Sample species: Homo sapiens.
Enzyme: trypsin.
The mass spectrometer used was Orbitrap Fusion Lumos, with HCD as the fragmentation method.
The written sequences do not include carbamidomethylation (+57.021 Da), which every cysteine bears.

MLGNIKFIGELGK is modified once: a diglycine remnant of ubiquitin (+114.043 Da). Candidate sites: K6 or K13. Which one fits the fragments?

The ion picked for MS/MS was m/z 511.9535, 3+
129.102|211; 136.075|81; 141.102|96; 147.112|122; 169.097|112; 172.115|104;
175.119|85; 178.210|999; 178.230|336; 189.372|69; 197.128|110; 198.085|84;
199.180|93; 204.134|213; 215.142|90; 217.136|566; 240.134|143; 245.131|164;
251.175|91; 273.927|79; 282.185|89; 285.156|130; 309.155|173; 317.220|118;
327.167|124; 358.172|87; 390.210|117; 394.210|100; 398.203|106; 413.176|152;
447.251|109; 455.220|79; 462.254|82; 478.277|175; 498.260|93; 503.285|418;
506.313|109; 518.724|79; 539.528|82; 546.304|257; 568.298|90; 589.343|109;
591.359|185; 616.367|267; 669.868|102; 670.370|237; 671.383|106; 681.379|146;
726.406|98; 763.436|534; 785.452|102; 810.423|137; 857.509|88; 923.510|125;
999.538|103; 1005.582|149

The modification is on K6: MLGNIK(gg)FIGELGK. y2 at 204.134, y6 at 616.367 and y7 at 763.436 can be matched with the modification on K6, but not with it on K13.

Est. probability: 99%
Assigned peaks: y1 at 147.112 | y2 at 204.134 | y3 at 317.220 | y5 at 503.285 | y6 at 616.367 | y7 at 763.436 | y8 at 1005.582 | b2 at 245.131 | y1-H2O at 129.102 | a2 at 217.136 | int. LGN at 285.156
Apparently also in the isolation window: KISSIQSIVPALEIANAHR (4+), giving y1 at 175.119 | y5 at 568.298 | y6 at 681.379 | y7 at 810.423 | b8 at 857.509 | y8 at 923.510